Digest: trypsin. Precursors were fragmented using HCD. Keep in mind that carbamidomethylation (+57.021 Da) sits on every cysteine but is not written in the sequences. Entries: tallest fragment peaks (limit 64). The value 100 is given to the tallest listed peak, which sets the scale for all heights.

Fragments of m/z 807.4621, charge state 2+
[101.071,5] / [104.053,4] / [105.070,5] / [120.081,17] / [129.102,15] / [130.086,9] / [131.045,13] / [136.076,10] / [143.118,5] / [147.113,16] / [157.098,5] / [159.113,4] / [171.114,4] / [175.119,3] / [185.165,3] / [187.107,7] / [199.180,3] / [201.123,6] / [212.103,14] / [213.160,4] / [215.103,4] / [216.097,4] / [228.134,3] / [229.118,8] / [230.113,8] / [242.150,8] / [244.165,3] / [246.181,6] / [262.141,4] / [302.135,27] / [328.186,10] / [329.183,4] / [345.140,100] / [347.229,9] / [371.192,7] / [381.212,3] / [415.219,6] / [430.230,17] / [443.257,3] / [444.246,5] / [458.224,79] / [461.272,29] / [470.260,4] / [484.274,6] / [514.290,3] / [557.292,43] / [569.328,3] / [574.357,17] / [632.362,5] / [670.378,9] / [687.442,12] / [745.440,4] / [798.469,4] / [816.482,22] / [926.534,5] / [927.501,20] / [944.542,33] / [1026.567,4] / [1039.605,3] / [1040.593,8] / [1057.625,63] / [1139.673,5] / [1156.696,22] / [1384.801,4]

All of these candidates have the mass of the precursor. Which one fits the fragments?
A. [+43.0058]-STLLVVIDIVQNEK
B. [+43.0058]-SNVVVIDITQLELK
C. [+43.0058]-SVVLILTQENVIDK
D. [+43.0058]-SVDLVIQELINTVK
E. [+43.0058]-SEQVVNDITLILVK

Which one? D, [+43.0058]-SVDLVIQELINTVK.

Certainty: confident
Annotation: 345.140 (b3); 458.224 (b4); 1057.625 (y9); 557.292 (b5); 944.542 (y8); 461.272 (y4); 816.482 (y7); 1156.696 (y10); 430.230 (a4); 574.357 (y5); 147.113 (y1); 129.102 (y1-H2O); 212.103 (b2-H2O); 131.045 (b1); 687.442 (y6); 328.186 (int VDL); 130.086 (y1-NH3); 670.378 (b6); 347.229 (y3); 1040.593 (y9-NH3); 242.150 (int IQ); 230.113 (b2); 229.118 (int DL); 371.192 (int IQE); 187.107 (int VD-CO); 246.181 (y2); 201.123 (int TV); 484.274 (int IQEL); 101.071 (immonium Q); 444.246 (y4-NH3); 1139.673 (y10-NH3); 926.534 (y8-H2O); 213.160 (int LV); 329.183 (int INT); 470.260 (int VIQE); 215.103 (int VD); 1384.801 (y12); 216.097 (int NT); 1039.605 (y9-H2O); 443.257 (y4-H2O); 185.165 (int LV-CO); 228.134 (int IN)